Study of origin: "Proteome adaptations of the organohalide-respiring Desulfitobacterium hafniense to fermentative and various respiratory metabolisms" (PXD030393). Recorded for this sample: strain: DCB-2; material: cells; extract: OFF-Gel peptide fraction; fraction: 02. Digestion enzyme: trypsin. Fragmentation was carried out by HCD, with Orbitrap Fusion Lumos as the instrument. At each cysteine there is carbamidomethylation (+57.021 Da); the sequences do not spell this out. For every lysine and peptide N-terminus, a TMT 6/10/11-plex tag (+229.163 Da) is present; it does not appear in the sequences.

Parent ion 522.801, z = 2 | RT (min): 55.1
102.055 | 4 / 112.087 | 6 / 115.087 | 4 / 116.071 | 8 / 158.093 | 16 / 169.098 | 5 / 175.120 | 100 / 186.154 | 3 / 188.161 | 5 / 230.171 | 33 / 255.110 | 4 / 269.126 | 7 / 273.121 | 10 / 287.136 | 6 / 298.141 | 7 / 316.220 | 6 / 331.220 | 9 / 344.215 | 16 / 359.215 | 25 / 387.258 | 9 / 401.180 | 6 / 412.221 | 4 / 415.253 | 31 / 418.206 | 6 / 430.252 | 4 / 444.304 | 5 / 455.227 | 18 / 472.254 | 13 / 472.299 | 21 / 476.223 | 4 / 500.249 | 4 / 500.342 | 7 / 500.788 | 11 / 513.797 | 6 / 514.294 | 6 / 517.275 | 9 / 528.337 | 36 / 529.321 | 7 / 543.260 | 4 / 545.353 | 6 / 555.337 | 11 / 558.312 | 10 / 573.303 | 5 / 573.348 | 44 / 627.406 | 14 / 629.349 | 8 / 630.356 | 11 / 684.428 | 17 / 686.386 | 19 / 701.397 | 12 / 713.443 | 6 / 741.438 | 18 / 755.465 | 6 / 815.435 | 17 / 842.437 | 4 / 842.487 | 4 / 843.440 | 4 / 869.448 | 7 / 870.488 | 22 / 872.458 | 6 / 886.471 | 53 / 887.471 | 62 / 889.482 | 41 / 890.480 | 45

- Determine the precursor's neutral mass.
  1043.587 Da; that is (m/z − 1.00728) times 2.

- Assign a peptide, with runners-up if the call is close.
  ELTPAER (0.95)

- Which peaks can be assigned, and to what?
  - 102.055: imm. E
- 112.087: imm. R-NH3
- 158.093: y1-NH3
- 175.120: y1
- 230.171: whole tag
- 287.136: y2-NH3
- 298.141: int. PAE
- 331.220: a1
- 359.215: b1
- 444.304: a2
- 455.227: y4-NH3
- 472.254: y4
- 472.299: b2
- 513.797: p-H2O(2+)
- 514.294: p-H2O(2+) iso1
- 545.353: a3
- 555.337: b3-H2O
- 573.303: y5
- 573.348: b3
- 686.386: y6
- 713.443: a5
- 741.438: b5
- 842.487: a6
- 870.488: b6
Looks chimeric with: NAIVGADR (2+), giving b2 415.253, y4 418.206, y5 517.275, b3 528.337, b4 627.406, y6 630.356, b5 684.428, y7 701.397, b6 755.465